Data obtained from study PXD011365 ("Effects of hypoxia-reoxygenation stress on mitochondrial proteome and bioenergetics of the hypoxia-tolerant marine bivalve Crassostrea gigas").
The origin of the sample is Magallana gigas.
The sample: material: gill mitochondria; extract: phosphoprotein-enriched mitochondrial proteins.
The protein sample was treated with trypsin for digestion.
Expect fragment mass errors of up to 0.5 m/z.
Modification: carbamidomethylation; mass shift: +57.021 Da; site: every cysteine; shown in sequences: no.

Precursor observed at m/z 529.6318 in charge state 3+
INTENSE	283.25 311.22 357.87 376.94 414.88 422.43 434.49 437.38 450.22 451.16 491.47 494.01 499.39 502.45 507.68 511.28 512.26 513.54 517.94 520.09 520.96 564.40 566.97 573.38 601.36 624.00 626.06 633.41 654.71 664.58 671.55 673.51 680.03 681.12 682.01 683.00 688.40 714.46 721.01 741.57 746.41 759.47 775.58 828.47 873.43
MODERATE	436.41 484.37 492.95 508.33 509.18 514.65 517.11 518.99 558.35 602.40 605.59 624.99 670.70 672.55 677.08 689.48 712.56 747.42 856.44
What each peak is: 502.45 = y4, 573.38 = y5 +A, 688.40 = y6 +D, 759.47 = y7 +A, 873.43 = y8 +N, 437.38 = y8^2, 494.01 = y9^2 +I, 673.51 = y12^2 +PDF, 601.36 = b5, 714.46 = b6 +I, 357.87 = b6^2, 828.47 = b7 +N, 414.88 = b7^2, 450.22 = b8^2 +A, 664.58 = b12^2, 721.01 = b13^2 +I, 484.37 = y4-H2O, 311.22 = a3, 602.40 = b5 isotope, 689.48 = y6 isotope
Likeliest peptide: KIPDFINADAELIK [99%]
Chemical formula: C73H119N17O22
Theoretical neutral mass: 1585.8716 Da
Mass error: +1.3 ppm
Backbone bonds with an ion: 9 of 13
Precursor neutral mass: 1585.874 Da